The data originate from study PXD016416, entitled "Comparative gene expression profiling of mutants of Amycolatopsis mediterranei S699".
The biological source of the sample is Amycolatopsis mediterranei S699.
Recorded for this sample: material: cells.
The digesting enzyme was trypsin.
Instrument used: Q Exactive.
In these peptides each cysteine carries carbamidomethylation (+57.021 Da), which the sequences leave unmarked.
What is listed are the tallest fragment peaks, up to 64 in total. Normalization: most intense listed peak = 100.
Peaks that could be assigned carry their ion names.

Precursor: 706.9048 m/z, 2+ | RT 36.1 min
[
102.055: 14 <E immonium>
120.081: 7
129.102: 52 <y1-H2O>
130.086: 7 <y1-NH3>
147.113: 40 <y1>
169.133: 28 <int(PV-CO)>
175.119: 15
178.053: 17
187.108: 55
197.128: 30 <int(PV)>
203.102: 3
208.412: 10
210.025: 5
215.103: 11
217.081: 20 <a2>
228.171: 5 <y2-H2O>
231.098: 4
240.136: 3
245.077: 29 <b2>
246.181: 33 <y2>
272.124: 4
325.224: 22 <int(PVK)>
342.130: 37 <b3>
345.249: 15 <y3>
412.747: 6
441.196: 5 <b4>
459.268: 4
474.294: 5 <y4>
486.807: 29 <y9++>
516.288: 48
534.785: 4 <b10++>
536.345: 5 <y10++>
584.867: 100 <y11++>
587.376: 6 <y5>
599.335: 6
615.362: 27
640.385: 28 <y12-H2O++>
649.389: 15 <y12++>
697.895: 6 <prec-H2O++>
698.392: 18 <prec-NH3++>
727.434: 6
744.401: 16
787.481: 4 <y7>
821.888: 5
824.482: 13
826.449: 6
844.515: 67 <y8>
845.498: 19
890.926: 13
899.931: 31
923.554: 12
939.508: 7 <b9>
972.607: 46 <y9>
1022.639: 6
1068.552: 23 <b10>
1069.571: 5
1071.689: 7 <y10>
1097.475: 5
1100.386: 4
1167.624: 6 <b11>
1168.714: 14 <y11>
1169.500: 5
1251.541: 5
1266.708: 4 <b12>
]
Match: DEPVKGTVIEVVK
Confidence: 0.99
PTMs: none
Calculated monoisotopic mass: 1411.7922 Da
Explained intensity: 66%
Bond coverage: 11 of 12
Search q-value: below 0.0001
Species: Amycolatopsis mediterranei